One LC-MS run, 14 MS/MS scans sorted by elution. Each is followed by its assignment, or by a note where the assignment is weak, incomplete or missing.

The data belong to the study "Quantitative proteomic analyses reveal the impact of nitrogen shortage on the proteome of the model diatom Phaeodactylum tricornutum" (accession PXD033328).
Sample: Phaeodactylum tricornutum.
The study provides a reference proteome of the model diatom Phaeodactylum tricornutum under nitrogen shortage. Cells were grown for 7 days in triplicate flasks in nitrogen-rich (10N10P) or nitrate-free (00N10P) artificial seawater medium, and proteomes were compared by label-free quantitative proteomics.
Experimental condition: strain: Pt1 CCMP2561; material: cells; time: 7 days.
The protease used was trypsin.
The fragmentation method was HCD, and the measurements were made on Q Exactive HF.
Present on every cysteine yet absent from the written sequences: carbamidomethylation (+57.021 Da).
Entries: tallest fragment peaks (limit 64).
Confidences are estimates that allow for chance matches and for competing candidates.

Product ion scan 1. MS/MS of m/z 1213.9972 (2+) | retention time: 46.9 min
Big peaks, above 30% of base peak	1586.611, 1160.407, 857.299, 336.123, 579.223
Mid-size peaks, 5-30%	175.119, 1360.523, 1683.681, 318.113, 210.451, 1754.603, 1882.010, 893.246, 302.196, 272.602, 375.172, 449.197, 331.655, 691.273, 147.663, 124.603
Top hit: STM(+15.99)INYNPETVSTDYDECDR at M+1
P(correct): 0.85
Assigned peaks:
y13 1586.611
y9 1160.407
y6 857.299
b3 336.123
y4 579.223
y1 175.119
y11 1360.523
b3-H2O 318.113
b4 449.197

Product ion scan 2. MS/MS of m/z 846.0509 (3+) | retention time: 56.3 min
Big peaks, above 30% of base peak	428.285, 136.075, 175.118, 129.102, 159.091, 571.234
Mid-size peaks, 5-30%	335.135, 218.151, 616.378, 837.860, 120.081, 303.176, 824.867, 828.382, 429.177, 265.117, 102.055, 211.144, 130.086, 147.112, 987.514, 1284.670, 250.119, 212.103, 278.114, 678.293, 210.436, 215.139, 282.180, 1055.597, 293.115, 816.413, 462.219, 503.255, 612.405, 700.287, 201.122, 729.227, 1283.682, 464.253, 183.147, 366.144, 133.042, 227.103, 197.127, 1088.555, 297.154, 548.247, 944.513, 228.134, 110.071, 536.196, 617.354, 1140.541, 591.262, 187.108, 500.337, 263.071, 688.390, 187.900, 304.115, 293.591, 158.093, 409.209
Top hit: YESSM(+15.99)DVVSNASCTTNCLAPLAK at M+2
P(correct): 0.85
Assigned peaks:
y4 428.285
immonium Y 136.075
y1-H2O 129.102
y2 218.151
a2 265.117
immonium E 102.055
y1-NH3 130.086
y1 147.112
y9 987.514
int LAP 282.180
b2 293.115
y6 612.405
y2-NH3 201.122
b6 729.227
immonium C(cam) 133.042
int ESS 304.115

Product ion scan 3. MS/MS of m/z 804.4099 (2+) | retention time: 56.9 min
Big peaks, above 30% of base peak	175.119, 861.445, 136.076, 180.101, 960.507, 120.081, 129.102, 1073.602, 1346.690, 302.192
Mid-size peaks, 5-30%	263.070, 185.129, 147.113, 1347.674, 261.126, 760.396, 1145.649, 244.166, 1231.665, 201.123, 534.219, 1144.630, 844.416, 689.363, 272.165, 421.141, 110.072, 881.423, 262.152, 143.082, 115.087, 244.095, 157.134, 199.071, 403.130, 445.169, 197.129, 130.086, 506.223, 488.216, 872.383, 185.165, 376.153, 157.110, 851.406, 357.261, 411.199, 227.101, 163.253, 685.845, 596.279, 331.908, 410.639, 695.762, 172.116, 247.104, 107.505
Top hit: IM(+15.99)DSALVTAAQLSDR at M+1
P(correct): 0.99
Assigned peaks:
y1 175.119
y8 861.445
y9 960.507
y10 1073.602
y13 1346.690
b2 261.126
y7 760.396
y12 1231.665
b5 534.219
y11 1144.630
y8-NH3 844.416
y6 689.363
int M(+15.99)DSA 421.141
b4-H2O 445.169
b2-CH4SO 197.129
b3 376.153
y1-H2O 157.110

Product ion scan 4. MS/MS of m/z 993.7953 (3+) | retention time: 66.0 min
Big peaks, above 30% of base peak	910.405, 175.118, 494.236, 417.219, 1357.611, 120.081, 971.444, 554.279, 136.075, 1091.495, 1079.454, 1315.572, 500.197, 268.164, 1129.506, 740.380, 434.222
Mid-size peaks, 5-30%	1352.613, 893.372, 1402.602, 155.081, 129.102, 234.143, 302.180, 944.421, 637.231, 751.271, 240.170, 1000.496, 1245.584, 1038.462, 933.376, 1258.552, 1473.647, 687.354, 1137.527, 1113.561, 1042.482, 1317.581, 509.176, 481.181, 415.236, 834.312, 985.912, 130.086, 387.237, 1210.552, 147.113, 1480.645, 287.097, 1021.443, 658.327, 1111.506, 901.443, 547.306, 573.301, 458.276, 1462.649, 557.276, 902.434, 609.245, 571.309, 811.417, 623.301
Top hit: DGNFSKDEVVPGLFASGESACASVHGANR at M+1
P(correct): 0.99
Assigned peaks:
y1 175.118
y4 417.219
immonium F 120.081
y9 971.444
y5 554.279
b10 1091.495
y13 1315.572
int PGL 268.164
y11 1129.506
y7 740.380
b8 893.372
y14 1402.602
b12 1245.584
y12 1258.552
y15 1473.647
y10 1042.482
int PGLF 415.236
b3 287.097
y11-H2O 1111.506
int PGLFAS 573.301
y8 811.417

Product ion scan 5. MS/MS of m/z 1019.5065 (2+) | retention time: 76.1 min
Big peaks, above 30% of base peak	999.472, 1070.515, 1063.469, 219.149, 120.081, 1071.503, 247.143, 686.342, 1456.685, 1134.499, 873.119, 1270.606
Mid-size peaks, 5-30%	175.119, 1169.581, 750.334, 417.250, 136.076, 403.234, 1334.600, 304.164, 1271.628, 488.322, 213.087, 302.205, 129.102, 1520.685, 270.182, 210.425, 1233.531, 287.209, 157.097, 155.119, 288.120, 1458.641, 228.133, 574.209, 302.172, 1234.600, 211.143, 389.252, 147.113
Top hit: FVVGLGETVAPTDIEEGM(+15.99)R at M+2
P(correct): 0.90
Assigned peaks:
y9-CH4SO 999.472
y9 1063.469
a2 219.149
immonium F 120.081
b2 247.143
y6-CH4SO 686.342
y14-CH4SO 1456.685
y10 1134.499
y1 175.119
y11-CH4SO 1169.581
y6 750.334
b4 403.234
y12 1334.600
y14 1520.685
int VGL 270.182
int GET 288.120
int GLG 228.133

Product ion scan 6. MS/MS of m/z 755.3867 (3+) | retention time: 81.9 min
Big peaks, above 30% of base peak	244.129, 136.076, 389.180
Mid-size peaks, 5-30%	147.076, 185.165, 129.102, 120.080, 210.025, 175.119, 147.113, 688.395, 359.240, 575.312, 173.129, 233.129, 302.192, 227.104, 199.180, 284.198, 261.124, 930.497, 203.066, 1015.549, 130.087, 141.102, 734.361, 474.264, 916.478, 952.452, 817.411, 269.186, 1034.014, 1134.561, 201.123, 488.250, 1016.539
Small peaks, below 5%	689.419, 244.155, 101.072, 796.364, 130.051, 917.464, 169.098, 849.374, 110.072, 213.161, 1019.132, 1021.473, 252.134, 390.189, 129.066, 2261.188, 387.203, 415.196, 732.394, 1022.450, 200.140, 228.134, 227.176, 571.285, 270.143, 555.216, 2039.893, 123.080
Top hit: LLGAPPGYVGYDEGGQLTDAIR at M+2
P(correct): 0.90
Assigned peaks:
immonium Y 136.076
y1 175.119
y6 688.395
y3 359.240
y5 575.312
a2 199.180
b3 284.198
y9 930.497
y4 474.264
immonium Q 101.072
int PPG 252.134
int PPGY 415.196
b2 227.176
int PPGYVG 571.285

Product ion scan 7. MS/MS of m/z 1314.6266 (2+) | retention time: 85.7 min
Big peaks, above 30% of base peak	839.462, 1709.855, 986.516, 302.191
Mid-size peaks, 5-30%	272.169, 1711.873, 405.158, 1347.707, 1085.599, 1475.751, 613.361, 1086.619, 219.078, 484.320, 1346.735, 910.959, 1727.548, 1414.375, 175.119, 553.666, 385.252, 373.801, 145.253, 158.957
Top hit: AWM(+15.99)AAQDQPHENFVFPEEVLPR at M+1
P(correct): 0.98
Assigned peaks:
y7 839.462
y14 1709.855
y8 986.516
y2 272.169
b3 405.158
y9 1085.599
y12 1475.751
y5 613.361
int M(+15.99)A 219.078
y4 484.320
y11 1346.735
y15-NH3²⁺ 910.959
y1 175.119
y3 385.252

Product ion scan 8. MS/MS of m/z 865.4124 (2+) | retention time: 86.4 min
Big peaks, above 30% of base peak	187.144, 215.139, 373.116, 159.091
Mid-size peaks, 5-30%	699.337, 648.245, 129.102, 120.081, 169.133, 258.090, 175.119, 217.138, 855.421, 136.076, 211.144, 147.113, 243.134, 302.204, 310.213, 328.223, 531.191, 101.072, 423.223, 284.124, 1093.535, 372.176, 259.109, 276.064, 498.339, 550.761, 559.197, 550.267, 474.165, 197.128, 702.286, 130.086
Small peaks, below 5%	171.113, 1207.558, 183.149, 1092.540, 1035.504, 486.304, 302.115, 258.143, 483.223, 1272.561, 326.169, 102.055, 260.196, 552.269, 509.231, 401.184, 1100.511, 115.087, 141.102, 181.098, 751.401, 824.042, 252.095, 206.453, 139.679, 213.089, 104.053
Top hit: TIIM(+15.99)N(+0.98)GPMGVFEFEK
P(correct): 0.90
Assigned peaks:
a2 187.144
b2 215.139
y5 699.337
y1-H2O 129.102
immonium F 120.081
y7 855.421
y1 147.113
b3-H2O 310.213
b3 328.223
y3 423.223
b2-H2O 197.128
y1-NH3 130.086
y2-H2O 258.143
immonium E 102.055
y4 552.269
immonium M 104.053

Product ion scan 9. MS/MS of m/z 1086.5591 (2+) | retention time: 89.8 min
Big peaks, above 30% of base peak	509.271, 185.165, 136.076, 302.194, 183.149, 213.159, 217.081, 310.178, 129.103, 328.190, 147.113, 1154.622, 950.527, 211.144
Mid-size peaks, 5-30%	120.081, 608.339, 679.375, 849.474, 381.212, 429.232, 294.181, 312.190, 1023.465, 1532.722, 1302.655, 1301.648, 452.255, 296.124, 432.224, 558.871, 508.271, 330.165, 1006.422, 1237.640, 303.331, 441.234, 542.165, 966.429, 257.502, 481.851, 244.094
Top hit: VIDTPITEM(+15.99)GFTGLAVGAAYK at M+2
P(correct): 0.99
Assigned peaks:
y5 509.271
a2 185.165
immonium Y 136.076
int PI-CO 183.149
b2 213.159
int DT 217.081
y2 310.178
y1-H2O 129.103
b3 328.190
y1 147.113
y12 1154.622
y10 950.527
int PI 211.144
immonium F 120.081
y6 608.339
y7 679.375
y9 849.474
y3 381.212
b4 429.232
int TPI-H2O 294.181
int TPI 312.190
y13 13C 1302.655
y13 1301.648
y4 452.255
b5-H2O 508.271
int IDT 330.165
int PITE 441.234

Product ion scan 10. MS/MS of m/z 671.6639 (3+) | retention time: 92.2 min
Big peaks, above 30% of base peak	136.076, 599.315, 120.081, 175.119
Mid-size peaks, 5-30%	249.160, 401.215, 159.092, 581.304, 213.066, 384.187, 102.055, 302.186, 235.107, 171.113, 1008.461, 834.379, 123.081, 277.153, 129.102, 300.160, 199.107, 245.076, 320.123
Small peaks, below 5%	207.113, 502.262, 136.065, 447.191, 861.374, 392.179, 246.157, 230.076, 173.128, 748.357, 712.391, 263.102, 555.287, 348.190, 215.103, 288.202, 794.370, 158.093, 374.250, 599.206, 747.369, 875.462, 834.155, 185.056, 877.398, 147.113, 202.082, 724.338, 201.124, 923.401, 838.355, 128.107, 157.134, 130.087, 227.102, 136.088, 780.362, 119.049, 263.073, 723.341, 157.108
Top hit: IYALM(+15.99)DAVDEYIPTPER at M+1
P(correct): 0.99
Assigned peaks:
immonium Y 136.076
y5 599.315
y1 175.119
a2 249.160
y3 401.215
y5-H2O 581.304
y3-NH3 384.187
immonium E 102.055
int YA 235.107
int AV 171.113
b9 1008.461
b2 277.153
y5²⁺ 300.160
int PT 199.107
int DE 245.076
int YA-CO 207.113
y4 502.262
int ALM(+15.99)D 447.191
y6 712.391
b3 348.190
int VD 215.103
b7 794.370
y1-NH3 158.093
y7 875.462
b6 13C 724.338
int PE 227.102
b6 723.341
y1-H2O 157.108

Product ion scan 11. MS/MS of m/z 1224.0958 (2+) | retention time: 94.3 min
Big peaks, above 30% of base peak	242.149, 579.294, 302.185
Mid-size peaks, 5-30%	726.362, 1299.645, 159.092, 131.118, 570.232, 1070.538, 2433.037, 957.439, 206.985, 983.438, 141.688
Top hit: IQWGSAGADYVVESTGVFTTTEK at M+1
P(correct): 0.60
Assigned peaks:
b2 242.149
y5 579.294
y6 726.362
immonium W 159.092
y10 1070.538

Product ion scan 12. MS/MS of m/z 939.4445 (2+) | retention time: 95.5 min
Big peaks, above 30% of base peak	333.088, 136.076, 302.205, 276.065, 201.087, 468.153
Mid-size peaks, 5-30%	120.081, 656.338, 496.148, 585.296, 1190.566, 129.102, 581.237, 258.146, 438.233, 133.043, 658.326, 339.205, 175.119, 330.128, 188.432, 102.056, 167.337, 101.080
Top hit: CDGYILEGAELAFYQK at M+1
P(correct): 0.90
Assigned peaks:
b3 333.088
immonium Y 136.076
b2 276.065
int AE 201.087
a4 468.153
immonium F 120.081
y5 656.338
b4 496.148
y4 585.296
y1-H2O 129.102
y2-NH3 258.146
y3 438.233
a1 133.043
immonium E 102.056

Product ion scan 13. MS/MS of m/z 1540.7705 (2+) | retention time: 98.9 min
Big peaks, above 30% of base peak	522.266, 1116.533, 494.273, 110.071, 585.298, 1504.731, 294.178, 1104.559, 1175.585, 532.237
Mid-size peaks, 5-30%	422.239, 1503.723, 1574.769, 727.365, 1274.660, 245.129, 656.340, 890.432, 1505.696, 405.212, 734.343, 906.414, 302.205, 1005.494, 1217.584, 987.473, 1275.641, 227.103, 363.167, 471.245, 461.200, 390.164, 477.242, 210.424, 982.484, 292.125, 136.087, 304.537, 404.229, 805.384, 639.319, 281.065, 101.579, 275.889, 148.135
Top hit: AALEHPDATVVAVNDPFLTPEYAAYQFK at M+3
P(correct): 0.85
Close rivals: AALEHPDATVVAVN(+0.98)DPFLTPEYAAYQFK at M+2 (confidence 0.15)
Either deamidation, or the instrument picked a heavier isotope.
Assigned peaks, taking the likeliest candidate:
b5 522.266
y9 1116.533
immonium H 110.071
y4 585.298
b15 13C 1504.731
y2 294.178
b11 1104.559
b12 1175.585
int PEYAA 532.237
y3 422.239
b15 1503.723
y13 1574.769
y6 727.365
b13 1274.660
int PF 245.129
y5 656.340
y7 890.432
y3-NH3 405.212
b7 734.343
b9 906.414
b10 1005.494
y10 1217.584
y17²⁺ 987.473
int PEYA 461.200
int PEY 390.164
int LEHP 477.242
int YQ 292.125
y3-H2O 404.229
b8 805.384
y5-NH3 639.319

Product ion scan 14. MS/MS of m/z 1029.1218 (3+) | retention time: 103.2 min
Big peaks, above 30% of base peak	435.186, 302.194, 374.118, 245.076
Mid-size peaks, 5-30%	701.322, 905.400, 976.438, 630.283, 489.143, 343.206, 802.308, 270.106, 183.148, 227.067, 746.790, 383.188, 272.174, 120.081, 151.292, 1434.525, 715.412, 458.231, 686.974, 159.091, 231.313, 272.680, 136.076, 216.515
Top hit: MADDEDIAALVIDN(+0.98)GSGMCKAGFAGDDAPR at M+2
P(correct): 0.50
Close rivals: MADDEDIAALVIDNGSGMCKAGFAGDDAPR at M+3 (confidence 0.10)
Either deamidation, or the instrument picked a heavier isotope.
Assigned peaks, taking the likeliest candidate:
y7 701.322
y9 905.400
y10 976.438
y6 630.283
y3 343.206
y2 272.174
immonium F 120.081
y4 458.231